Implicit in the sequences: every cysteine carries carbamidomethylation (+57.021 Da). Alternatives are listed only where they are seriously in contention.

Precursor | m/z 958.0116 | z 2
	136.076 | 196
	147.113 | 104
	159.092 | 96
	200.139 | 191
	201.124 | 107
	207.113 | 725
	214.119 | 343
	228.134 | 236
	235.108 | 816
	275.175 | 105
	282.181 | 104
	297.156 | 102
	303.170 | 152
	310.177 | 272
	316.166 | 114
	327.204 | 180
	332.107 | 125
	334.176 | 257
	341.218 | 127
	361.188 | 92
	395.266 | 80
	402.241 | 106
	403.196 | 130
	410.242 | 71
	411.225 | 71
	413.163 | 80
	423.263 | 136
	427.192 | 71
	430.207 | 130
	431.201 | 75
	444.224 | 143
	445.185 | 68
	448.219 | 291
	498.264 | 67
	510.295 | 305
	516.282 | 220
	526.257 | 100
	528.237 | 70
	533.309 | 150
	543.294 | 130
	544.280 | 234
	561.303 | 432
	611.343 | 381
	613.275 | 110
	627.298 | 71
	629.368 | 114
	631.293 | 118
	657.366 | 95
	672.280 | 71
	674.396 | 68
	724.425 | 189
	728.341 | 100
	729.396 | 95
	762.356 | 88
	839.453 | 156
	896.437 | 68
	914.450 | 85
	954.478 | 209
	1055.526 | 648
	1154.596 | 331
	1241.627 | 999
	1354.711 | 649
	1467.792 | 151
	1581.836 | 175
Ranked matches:
  SFVNLLSVTDDITSLYK	99%
Mods: none; Precursor mass error: +5.2 ppm; Bond coverage: 15 of 16; Precursor neutral mass: 1914.009 Da; Stretches of unproven order: S1-F2
Fragment matches:
	136.076 | 196 "imm(Y)"
	147.113 | 104 "y1"
	159.092 | 96 "n/a"
	200.139 | 191 "internal NL-CO"
	201.124 | 107 "internal LS"
	207.113 | 725 "a2"
	214.119 | 343 "internal VN"
	228.134 | 236 "internal NL"
	235.108 | 816 "b2"
	275.175 | 105 "n/a"
	282.181 | 104 "n/a"
	297.156 | 102 "n/a"
	303.170 | 152 "n/a"
	310.177 | 272 "y2"
	316.166 | 114 "b3-H2O"
	327.204 | 180 "internal VNL"
	332.107 | 125 "internal TDD"
	334.176 | 257 "b3"
	341.218 | 127 "internal NLL"
	361.188 | 92 "internal FVN"
	395.266 | 80 "n/a"
	402.241 | 106 "n/a"
	403.196 | 130 "n/a"
	410.242 | 71 "n/a"
	411.225 | 71 "n/a"
	413.163 | 80 "n/a"
	423.263 | 136 "y3"
	427.192 | 71 "n/a"
	430.207 | 130 "b4-H2O"
	431.201 | 75 "n/a"
	444.224 | 143 "n/a"
	445.185 | 68 "n/a"
	448.219 | 291 "b4"
	498.264 | 67 "n/a"
	510.295 | 305 "y4"
	516.282 | 220 "n/a"
	526.257 | 100 "n/a"
	528.237 | 70 "n/a"
	533.309 | 150 "a5"
	543.294 | 130 "b5-H2O"
	544.280 | 234 "b5-NH3"
	561.303 | 432 "b5"
	611.343 | 381 "y5"
	613.275 | 110 "n/a"
	627.298 | 71 "n/a"
	629.368 | 114 "n/a"
	631.293 | 118 "n/a"
	657.366 | 95 "b6-NH3"
	672.280 | 71 "n/a"
	674.396 | 68 "n/a"
	724.425 | 189 "y6"
	728.341 | 100 "n/a"
	729.396 | 95 "n/a"
	762.356 | 88 "n/a"
	839.453 | 156 "y7"
	896.437 | 68 "n/a"
	914.450 | 85 "n/a"
	954.478 | 209 "y8"
	1055.526 | 648 "y9"
	1154.596 | 331 "y10"
	1241.627 | 999 "y11"
	1354.711 | 649 "y12"
	1467.792 | 151 "y13"
	1581.836 | 175 "y14"

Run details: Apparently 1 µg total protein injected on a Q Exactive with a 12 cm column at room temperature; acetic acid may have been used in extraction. Protein digestion was performed with trypsin. MS/MS fragmentation: HCD.